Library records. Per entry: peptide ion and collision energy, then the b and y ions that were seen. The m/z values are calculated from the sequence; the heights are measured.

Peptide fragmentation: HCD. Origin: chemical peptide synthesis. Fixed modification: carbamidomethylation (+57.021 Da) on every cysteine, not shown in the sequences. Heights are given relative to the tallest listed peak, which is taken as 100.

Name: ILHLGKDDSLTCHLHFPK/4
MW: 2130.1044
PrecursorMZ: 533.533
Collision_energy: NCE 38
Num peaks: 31
147.113 31 y1+
227.175 7 b2+
244.166 100 y2+
264.650 3 y4++
321.192 3 y5++
364.234 38 b3+
389.722 7 y6++
391.234 28 y3+
446.748 2 b8++
469.737 5 y7++
477.318 4 b4+
490.566 2 y12+++
520.261 16 y8++
528.293 16 y4+
535.280 5 b14+++
552.272 7 y14+++
576.803 4 y9++
589.966 5 y15+++
620.319 9 y10++
629.989 3 b16+++
635.653 10 y16+++
641.377 9 y5+
677.832 5 y11++
735.346 9 y12++
745.875 6 b13++
778.436 10 y6+
802.417 2 b14++
827.904 8 y14++
884.446 5 y15++
938.466 5 y7+
1039.514 6 y8+

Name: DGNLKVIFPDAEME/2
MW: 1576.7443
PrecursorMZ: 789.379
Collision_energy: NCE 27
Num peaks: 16
148.060 100 y1+
279.101 85 y2+
287.099 23 b3+
400.183 15 b4+
528.278 9 b5+
550.293 33 b10++
585.811 31 b11++
627.346 26 b6+
650.333 26 b12++
691.260 79 y6+
740.430 71 b7+
838.329 44 y7+
887.499 100 b8+
1099.578 16 b10+
1170.615 20 b11+
1299.658 34 b12+

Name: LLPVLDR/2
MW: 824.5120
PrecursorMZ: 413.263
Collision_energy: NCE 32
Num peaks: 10
175.119 24 y1+
227.175 10 b2+
251.653 1 y4++
290.146 5 y2+
300.179 72 y5++
356.721 1 y6++
403.230 56 y3+
502.298 39 y4+
599.351 100 y5+
712.435 1 y6+

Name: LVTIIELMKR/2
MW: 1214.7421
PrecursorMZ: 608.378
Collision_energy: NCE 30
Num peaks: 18
175.119 14 y1+
213.160 46 b2+
303.214 4 y2+
314.207 33 b3+
395.236 15 y6++
427.292 11 b4+
434.254 9 y3+
451.778 12 y7++
502.302 93 y8++
540.376 2 b5+
547.338 17 y4+
551.836 17 y9++
669.418 1 b6+
676.381 47 y5+
789.465 83 y6+
902.549 29 y7+
1003.597 100 y8+
1102.665 3 y9+

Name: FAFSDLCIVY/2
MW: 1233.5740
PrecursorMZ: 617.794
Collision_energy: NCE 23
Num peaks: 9
182.081 100 y1+
219.113 9 b2+
281.150 45 y2+
554.264 6 y4+
681.324 13 b6+
841.355 51 b7+
954.439 99 b8+
1016.476 4 y8+
1053.507 51 b9+

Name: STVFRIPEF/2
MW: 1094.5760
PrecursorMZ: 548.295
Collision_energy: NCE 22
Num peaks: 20
166.086 39 y1+
189.087 44 b2+
288.155 11 b3+
295.129 2 y2+
352.708 2 b6++
392.182 87 y3+
401.235 12 b7++
435.224 4 b4+
454.255 45 y7++
465.756 22 b8++
504.779 5 y8++
505.266 15 y4+
591.325 17 b5+
661.367 21 y5+
704.409 100 b6+
801.462 1 b7+
808.435 92 y6+
907.504 71 y7+
930.504 42 b8+
1008.551 1 y8+

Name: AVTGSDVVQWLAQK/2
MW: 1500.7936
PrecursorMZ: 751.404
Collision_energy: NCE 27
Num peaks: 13
147.113 34 y1+
171.113 60 b2+
272.160 42 b3+
275.171 19 y2+
346.208 54 y3+
459.293 38 y4+
645.372 42 y5+
666.351 100 y12++
729.378 38 b8+
773.430 68 y6+
872.499 65 y7+
1230.648 43 y11+
1331.695 31 y12+

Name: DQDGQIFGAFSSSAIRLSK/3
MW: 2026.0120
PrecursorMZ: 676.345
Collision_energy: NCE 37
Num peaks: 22
147.113 25 y1+
234.145 9 y2+
244.093 48 b2+
347.229 8 y3+
359.120 14 b3+
416.141 8 b4+
503.330 12 y4+
548.311 11 y10++
583.830 8 y11++
612.341 21 y12++
616.414 9 y5+
685.875 26 y13++
687.451 19 y6+
742.417 11 y14++
774.483 36 y7+
861.515 44 y8+
948.547 100 y9+
1095.616 71 y10+
1166.653 27 y11+
1223.674 65 y12+
1370.743 50 y13+
1483.827 10 y14+

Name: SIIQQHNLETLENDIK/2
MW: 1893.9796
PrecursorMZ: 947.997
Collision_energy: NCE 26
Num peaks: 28
147.113 24 y1+
201.123 27 b2+
260.197 96 y2+
314.207 28 b3+
375.224 13 y3+
442.266 13 b4+
489.267 35 y4+
570.325 27 b5+
618.309 36 y5+
663.338 12 y11++
707.383 30 b6+
727.368 19 y12++
731.393 11 y6+
791.397 40 y13++
818.402 37 b14++
821.426 30 b7+
832.441 31 y7+
847.939 100 y14++
934.510 37 b8+
961.484 33 y8+
1063.553 47 b9+
1074.568 12 y9+
1188.611 61 y10+
1277.685 22 b11+
1325.670 75 y11+
1406.727 24 b12+
1453.728 26 y12+
1635.797 48 b14+

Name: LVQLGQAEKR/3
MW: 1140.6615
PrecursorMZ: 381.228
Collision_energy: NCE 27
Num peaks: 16
175.119 21 y1+
213.160 32 b2+
252.150 3 y4++
303.214 41 y2+
316.180 5 y5++
341.218 13 b3+
344.690 45 y6++
401.233 52 y7++
432.257 17 y3+
465.262 54 y8++
503.294 46 y4+
514.796 41 y9++
631.352 11 y5+
688.374 100 y6+
801.458 40 y7+
929.516 1 y8+